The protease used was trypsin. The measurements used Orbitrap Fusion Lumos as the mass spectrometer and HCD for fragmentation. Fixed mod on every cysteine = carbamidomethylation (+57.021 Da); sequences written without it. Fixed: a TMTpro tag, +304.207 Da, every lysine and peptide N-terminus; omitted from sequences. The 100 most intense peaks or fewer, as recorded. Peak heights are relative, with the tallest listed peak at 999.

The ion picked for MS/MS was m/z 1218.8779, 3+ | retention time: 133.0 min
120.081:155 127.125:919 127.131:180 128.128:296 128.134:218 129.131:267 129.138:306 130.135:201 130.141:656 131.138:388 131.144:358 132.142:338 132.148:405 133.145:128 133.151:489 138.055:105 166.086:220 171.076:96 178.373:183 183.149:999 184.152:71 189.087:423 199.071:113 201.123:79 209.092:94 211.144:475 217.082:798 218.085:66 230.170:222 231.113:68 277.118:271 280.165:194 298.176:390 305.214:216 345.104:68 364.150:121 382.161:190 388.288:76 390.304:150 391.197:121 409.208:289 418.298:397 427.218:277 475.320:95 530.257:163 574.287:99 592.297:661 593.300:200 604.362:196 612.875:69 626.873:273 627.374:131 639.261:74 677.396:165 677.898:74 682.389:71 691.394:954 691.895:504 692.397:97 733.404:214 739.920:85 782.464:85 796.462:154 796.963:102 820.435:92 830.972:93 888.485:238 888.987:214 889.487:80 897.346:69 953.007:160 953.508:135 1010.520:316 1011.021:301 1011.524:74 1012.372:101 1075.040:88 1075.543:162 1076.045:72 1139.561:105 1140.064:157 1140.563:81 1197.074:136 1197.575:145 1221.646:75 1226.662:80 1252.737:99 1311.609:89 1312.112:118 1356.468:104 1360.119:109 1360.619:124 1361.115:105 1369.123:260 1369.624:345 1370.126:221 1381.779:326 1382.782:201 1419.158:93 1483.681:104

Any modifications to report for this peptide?
Yes. To report: phosphorylation on S10.

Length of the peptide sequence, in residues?
Residues: 26.

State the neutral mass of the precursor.
First m/z − 1.00728, then × 3: 3653.612 Da.

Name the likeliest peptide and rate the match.
  LGEESKEPLS[Phospho]DEDEEDNDDVEPISEF (99%)

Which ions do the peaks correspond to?
183.149 int. PL-CO
691.394 b7++
127.125 reporter
217.082 int. ES
592.297 y5
130.141 reporter
691.895 b7++ iso1
133.151 reporter
211.144 int. PL
189.087 int. ES-CO
132.148 reporter
418.298 b1
298.176 int. PIS
131.138 reporter
131.144 reporter
1369.624 b19-H3PO4++ iso1
132.142 reporter
1381.779 b7
1010.520 b13-H3PO4++
129.138 reporter
1011.021 b13-H3PO4++ iso1
128.128 reporter
427.218 int. EPIS
626.873 b6++
277.118 y2-H2O
129.131 reporter
1369.123 b19-H3PO4++
888.485 b11-H3PO4++
1370.126 b19-H3PO4++ iso2
166.086 y1
128.134 reporter
305.214 tag ion
733.404 b4
888.987 b11-H3PO4++ iso1
130.135 reporter
1382.782 b7 iso1
593.300 y5 iso1
604.362 b3
280.165 int. PIS-H2O
382.161 y3
127.131 reporter
1075.543 b14-H3PO4++ iso1
953.007 b12-H3PO4++
1140.064 b15-H3PO4++ iso1
120.081 immonium F
796.462 b9++
390.304 a1
1197.575 b16-H3PO4++ iso1
1197.074 b16-H3PO4++
953.508 b12-H3PO4++ iso1
627.374 b6++ iso1
133.145 reporter
364.150 y3-H2O
1312.112 b18-H3PO4++ iso1
199.071 int. ES-H2O
1139.561 b15-H3PO4++
796.963 b9++ iso1
1252.737 b6
574.287 y5-H2O
692.397 b7++ iso2
475.320 b2
830.972 b10-H3PO4++
820.435 b5
1311.609 b18-H3PO4++
1075.040 b14-H3PO4++
739.920 b8++
1140.563 b15-H3PO4++ iso2
889.487 b11-H3PO4++ iso2
201.123 int. IS
1011.524 b13-H3PO4++ iso2
1076.045 b14-H3PO4++ iso2
184.152 int. PL-CO iso1
682.389 b7-H2O++
345.104 int. DND
218.085 int. ES iso1

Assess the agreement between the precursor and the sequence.
A theoretical m/z of 1218.8795 puts the error at -1.3 ppm.